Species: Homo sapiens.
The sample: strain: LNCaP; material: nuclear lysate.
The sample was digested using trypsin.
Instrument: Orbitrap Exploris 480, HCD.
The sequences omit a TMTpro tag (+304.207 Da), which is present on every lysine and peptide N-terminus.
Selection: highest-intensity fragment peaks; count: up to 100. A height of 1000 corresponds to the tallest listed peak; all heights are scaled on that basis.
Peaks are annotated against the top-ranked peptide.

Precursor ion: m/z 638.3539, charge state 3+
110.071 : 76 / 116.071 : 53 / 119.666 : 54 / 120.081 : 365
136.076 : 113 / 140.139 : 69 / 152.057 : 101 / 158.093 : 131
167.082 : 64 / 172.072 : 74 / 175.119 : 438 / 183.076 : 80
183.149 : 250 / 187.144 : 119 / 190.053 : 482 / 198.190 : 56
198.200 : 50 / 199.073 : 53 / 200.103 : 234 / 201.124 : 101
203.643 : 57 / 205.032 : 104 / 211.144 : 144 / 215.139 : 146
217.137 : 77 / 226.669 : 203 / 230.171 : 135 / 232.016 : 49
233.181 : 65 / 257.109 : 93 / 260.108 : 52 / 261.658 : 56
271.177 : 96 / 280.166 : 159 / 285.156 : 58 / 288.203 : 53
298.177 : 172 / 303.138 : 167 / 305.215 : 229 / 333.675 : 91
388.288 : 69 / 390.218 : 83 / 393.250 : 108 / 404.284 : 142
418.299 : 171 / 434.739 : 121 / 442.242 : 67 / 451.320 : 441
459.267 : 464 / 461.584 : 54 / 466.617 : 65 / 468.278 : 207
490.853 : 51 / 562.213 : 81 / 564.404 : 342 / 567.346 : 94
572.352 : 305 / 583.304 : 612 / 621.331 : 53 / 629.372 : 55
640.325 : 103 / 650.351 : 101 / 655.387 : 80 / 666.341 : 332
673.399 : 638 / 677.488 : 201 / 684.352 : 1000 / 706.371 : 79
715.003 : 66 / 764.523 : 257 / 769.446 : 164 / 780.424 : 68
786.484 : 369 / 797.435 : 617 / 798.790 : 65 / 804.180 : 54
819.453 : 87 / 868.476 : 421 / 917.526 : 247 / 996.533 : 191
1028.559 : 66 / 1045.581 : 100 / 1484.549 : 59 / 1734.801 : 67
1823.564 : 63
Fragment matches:
- y1, 175.119
- y2, 288.203
- y4, 459.267
- y5, 572.352
- y6, 673.399
- y7, 786.484
- y8, 917.526
- y9, 1045.581
- b1, 468.278
- b2, 583.304
- b3, 684.352
- b4, 797.435
- b5, 868.476
- b6, 996.533
- y1-NH3, 158.093
- y2-NH3, 271.177
- y4-NH3, 442.242
- y6-H2O, 655.387
- y9-NH3, 1028.559
- b3-H2O, 666.341
- a4, 769.446
- internal-GN, 172.072
- internal-TL-CO, 187.144
- internal-AQ, 200.103
- internal-TL, 215.139
- internal-QM, 260.108
- internal-LGN, 285.156
- immonium Y, 136.076
- intact tag, 305.215
Call: YDTLAQMLTLGNIR
Confidence: secure
PTMs: only the fixed ones
Elemental formula: C78[13C]7H142N20[15N]2O25S
Calculated monoisotopic mass: 1912.0413 Da
Error: -0.7 ppm
Backbone bonds with an ion: 12 of 13
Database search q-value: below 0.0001
From protein: tRNA (adenine(58)-N(1))-methyltransferase non-catalytic subunit TRM6 (TRMT6, Q9UJA5)
Location: 185-198
Protein's organism: Homo sapiens
Precursor neutral mass: 1912.040 Da